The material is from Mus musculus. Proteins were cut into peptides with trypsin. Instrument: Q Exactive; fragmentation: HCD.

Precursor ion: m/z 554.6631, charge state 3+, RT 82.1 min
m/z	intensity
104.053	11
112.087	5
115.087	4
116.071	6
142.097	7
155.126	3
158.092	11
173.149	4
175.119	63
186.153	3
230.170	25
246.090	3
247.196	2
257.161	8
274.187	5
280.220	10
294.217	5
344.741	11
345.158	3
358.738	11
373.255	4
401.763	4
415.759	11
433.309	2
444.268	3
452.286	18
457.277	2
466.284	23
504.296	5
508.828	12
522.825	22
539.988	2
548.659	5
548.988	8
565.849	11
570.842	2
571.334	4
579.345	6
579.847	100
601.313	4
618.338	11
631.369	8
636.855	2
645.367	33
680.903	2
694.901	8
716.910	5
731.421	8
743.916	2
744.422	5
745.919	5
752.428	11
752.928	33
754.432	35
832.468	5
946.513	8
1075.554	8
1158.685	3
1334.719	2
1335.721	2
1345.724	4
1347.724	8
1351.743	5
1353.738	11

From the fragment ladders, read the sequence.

Taking the precursor at m/z 554.6631 with its charge of 3+, we get a neutral mass of 1660.967 Da.

We read the y series from the C-terminus, starting from water plus a proton (19.018):
y1 175.119: +156.101 = R
y2 274.187: +99.068 = V
y3 373.255: +99.068 = V
y4 504.296: +131.041 = M
y5 618.338: +114.042 = N
y6 731.421: +113.083 = L/I
y7 832.468: +101.047 = T
y8 946.513: +114.045 = N
y9 1075.554: +129.041 = E
Last y ion to whole peptide (MH+): 586.42 = K(+229.16) with the terminal +229.16

The peptide [TMT6plex]-K[TMT6plex]ENTLNMVVR is the match, with a theoretical mass of 1660.970 Da. Caveat: nothing in these steps tells L from I.

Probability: 99%
Peak identities: b6++ at 579.847, y1 at 175.119, b7++ at 645.367, intact tag at 230.170, b4++ at 466.284, b5++ at 522.825, b2++ at 358.738, y1-NH3 at 158.092, y5 at 618.338, Imm-M at 104.053, b3++ at 415.759, y6 at 731.421, y9 at 1075.554, y2-NH3 at 257.161, y8 at 946.513, precursor-NH3+++ at 548.988, b8++ at 694.901, Imm-R-NH3 at 112.087, precursor-H2O+++ at 548.659, y4 at 504.296, y7 at 832.468, y2 at 274.187, b1++ at 294.217, b6-NH3++ at 571.334, y5-NH3 at 601.313, y3 at 373.255, int NM at 246.090, int NMV at 345.158, b6 at 1158.685, b4-H2O++ at 457.277, b6-H2O++ at 570.842, b7-NH3++ at 636.855